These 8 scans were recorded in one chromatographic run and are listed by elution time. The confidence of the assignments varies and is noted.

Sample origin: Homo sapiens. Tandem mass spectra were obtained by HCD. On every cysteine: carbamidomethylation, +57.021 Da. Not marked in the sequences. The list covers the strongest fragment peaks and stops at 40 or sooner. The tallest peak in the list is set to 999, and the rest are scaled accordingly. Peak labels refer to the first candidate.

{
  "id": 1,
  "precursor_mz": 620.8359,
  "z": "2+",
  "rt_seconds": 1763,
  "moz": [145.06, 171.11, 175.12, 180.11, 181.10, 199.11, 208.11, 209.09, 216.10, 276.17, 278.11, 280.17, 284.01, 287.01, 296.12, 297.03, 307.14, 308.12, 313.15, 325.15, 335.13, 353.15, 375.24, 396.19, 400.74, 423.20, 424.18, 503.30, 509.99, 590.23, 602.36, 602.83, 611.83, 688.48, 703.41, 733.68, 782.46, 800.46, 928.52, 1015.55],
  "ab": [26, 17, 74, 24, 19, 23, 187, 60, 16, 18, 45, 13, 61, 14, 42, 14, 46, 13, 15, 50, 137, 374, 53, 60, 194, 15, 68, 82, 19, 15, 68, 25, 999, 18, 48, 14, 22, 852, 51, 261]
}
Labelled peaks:
SG internal 145.06
PT-CO internal 171.11
y1 175.12
PT-H2O internal 181.10
PT internal 199.11
b2-H2O 208.11
b2-NH3 209.09
SGA internal 216.10
y2 276.17
b3-NH3 296.12
b3 313.15
b4-NH3 353.15
y3 375.24
y7(2+) 400.74
b5-H2O 423.20
b5-NH3 424.18
y4 503.30
y5 602.36
precursor-H2O(2+) 611.83
y6 703.41
y7-H2O 782.46
y7 800.46
y9 928.52
y10 1015.55
Peptide: QPSGAPTVQVTR, 99%
Share of listed intensity explained: 86% | Source protein: Neurogenin-3 (NEUROG3, Q9Y4Z2) | Measured neutral mass: 1239.657 Da

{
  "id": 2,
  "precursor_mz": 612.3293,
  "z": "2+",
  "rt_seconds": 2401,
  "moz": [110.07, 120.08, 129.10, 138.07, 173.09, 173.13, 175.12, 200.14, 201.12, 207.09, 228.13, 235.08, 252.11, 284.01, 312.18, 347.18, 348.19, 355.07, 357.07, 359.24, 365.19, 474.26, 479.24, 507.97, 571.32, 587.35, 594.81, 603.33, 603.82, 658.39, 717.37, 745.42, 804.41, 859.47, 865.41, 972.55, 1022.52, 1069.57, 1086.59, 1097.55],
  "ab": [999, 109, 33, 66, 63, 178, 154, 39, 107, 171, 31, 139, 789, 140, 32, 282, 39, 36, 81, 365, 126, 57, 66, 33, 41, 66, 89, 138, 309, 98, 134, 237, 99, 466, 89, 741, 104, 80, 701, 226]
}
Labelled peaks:
immonium H 110.07
y1 175.12
NL-CO internal 200.14
NL internal 228.13
b2-NH3 235.08
b2 252.11
b3-H2O 347.18
y3 359.24
b3 365.19
y4 474.26
b4 479.24
y5 587.35
precursor-H2O(2+) 603.33
precursor-NH3(2+) 603.82
y6 658.39
y7 745.42
y8 859.47
b8 865.41
y9 972.55
y10-NH3 1069.57
y10 1086.59
Peptide: HNLNSALDALR, 99%
Share of listed intensity explained: 77% | Source protein: Neurogenin-3 (NEUROG3, Q9Y4Z2) | Measured neutral mass: 1222.644 Da

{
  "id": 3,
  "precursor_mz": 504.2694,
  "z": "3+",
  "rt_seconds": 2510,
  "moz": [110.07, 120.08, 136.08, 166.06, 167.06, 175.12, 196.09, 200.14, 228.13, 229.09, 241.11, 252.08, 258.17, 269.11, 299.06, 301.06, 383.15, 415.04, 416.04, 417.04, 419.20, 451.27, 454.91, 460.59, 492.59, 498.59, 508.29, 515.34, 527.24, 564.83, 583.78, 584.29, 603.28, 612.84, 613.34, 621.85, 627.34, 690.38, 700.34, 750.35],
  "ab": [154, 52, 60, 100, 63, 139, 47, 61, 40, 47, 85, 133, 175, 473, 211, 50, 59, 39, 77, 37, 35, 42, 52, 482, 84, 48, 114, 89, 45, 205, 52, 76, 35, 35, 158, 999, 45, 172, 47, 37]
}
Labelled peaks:
immonium H 110.07
NL-CO internal 200.14
NL internal 228.13
a2 241.11
y5(2+) 258.17
b2 269.11
b3 383.15
y9(2+) 451.27
y13(3+) 460.59
precursor-NH3(3+) 498.59
y10(2+) 508.29
y5 515.34
y11(2+) 564.83
y12-H2O(2+) 612.84
y6-NH3 613.34
y12(2+) 621.85
y13(2+) 690.38
b7-H2O 750.35
Peptide: MHNLNSALDALRGV, 80%
Measured neutral mass: 1509.786 Da

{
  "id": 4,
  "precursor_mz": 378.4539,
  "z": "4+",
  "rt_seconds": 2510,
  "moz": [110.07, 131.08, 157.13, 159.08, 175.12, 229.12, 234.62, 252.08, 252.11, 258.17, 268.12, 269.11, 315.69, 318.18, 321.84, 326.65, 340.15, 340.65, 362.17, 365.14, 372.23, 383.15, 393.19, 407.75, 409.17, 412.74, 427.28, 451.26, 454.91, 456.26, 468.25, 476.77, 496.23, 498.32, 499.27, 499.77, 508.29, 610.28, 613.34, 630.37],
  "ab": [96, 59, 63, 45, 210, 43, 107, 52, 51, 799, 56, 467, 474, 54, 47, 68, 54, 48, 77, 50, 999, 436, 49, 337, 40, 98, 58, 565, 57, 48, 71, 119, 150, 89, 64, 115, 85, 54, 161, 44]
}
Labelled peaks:
immonium H 110.07
SA-CO internal 131.08
SA internal 159.08
y5(2+) 258.17
b2 269.11
y6(2+) 315.69
b6-H2O(2+) 340.15
b6-NH3(2+) 340.65
b3-H2O 365.14
y7(2+) 372.23
b3 383.15
y8(2+) 407.75
y4-NH3 427.28
y9(2+) 451.26
a4 468.25
b4 496.23
y5-NH3 498.32
y10-H2O(2+) 499.27
y10-NH3(2+) 499.77
y10(2+) 508.29
b5 610.28
y6-NH3 613.34
y6 630.37
Peptide: MHNLNSALDALRGV, 90%
Share of listed intensity explained: 81% | Source protein: Neurogenin-3 (NEUROG3, Q9Y4Z2) | Measured neutral mass: 1509.786 Da

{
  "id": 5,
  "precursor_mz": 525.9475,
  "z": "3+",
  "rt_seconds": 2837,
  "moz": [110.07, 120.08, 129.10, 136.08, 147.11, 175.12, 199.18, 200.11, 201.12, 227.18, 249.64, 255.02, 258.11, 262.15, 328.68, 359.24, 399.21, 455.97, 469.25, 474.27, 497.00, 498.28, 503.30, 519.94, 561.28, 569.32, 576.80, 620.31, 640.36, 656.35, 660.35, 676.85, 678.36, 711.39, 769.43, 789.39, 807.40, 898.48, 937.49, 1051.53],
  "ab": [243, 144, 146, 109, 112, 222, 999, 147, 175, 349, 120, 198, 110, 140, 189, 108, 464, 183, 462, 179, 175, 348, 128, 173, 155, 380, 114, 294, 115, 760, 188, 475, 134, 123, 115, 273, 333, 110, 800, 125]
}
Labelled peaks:
immonium H 110.07
y1 175.12
y3(2+) 200.11
IS internal 201.12
y4(2+) 249.64
b2 258.11
y2 262.15
y6(2+) 328.68
y3 399.21
y4 498.28
precursor-H2O(3+) 519.94
b5-H2O 561.28
y5 569.32
y6 656.35
b6-H2O 660.35
b6 678.36
y7 769.43
b7-H2O 789.39
b7 807.40
y8 898.48
Peptide: EQLHAVEISAVHSR, 99%
Share of listed intensity explained: 47% | Source protein: Tudor-interacting repair regulator protein (NUDT16L1, Q9BRJ7) | Measured neutral mass: 1574.821 Da

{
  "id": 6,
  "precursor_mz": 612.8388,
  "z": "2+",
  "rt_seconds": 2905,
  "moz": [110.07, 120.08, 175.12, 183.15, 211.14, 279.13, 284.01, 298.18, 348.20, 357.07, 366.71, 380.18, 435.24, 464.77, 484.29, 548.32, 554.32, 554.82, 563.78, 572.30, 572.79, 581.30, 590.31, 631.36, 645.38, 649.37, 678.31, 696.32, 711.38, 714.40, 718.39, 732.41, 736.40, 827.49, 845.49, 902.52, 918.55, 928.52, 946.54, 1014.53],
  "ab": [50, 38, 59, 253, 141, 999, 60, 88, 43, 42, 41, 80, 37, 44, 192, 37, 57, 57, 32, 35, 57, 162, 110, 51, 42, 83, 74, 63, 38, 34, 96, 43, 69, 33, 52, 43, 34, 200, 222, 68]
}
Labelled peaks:
immonium F 120.08
y1 175.12
Peptide: YN(deam)TIPLSFIR, 55% or EHGVRPLPYR isolated at M+1, 15%
Measured neutral mass: 1223.663 Da

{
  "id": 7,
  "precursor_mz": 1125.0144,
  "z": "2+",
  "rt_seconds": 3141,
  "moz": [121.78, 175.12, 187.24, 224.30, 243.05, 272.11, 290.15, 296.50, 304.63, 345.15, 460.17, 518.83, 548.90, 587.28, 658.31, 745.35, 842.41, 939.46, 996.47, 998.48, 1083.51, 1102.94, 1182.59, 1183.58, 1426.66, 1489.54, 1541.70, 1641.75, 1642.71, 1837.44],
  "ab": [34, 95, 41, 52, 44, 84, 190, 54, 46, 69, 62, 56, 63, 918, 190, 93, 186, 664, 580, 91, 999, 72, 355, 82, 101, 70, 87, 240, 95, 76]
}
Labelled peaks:
y1 175.12
b3-H2O 272.11
y2 290.15
TDDQ internal 460.17
y5 587.28
y6 658.31
y7 745.35
y8 842.41
y9 939.46
y10 996.47
y11 1083.51
y12 1182.59
y16 1641.75
Peptide: MSAFGLTDDQVSGPPSAPAEDR isolated at M+1, 90%
Share of listed intensity explained: 80% | Source protein: Protein TFG (TFG, Q92734) | Measured neutral mass: 2248.014 Da (M+1 peak)

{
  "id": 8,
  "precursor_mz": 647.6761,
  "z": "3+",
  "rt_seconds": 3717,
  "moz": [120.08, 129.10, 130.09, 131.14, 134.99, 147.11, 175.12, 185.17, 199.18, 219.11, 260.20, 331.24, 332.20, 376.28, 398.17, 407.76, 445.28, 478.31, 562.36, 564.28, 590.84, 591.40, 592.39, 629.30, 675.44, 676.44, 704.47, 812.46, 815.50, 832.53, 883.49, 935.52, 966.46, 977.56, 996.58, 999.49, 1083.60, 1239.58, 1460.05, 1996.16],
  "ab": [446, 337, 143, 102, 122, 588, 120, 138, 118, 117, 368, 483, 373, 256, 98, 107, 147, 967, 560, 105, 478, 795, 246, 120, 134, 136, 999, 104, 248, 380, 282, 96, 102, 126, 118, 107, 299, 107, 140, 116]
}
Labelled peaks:
immonium F 120.08
y1-H2O 129.10
y1-NH3 130.09
y1 147.11
AF internal 219.11
y2 260.20
y3 331.24
LFA internal 332.20
LLFA internal 445.28
y4 478.31
y6 704.47
y7-NH3 815.50
y7 832.53
Peptide: (carb)-SNAFVSTAKCQLLFALK, 90%
Share of listed intensity explained: 52% | Source protein: Tudor-interacting repair regulator protein (NUDT16L1, Q9BRJ7) | Measured neutral mass: 1940.006 Da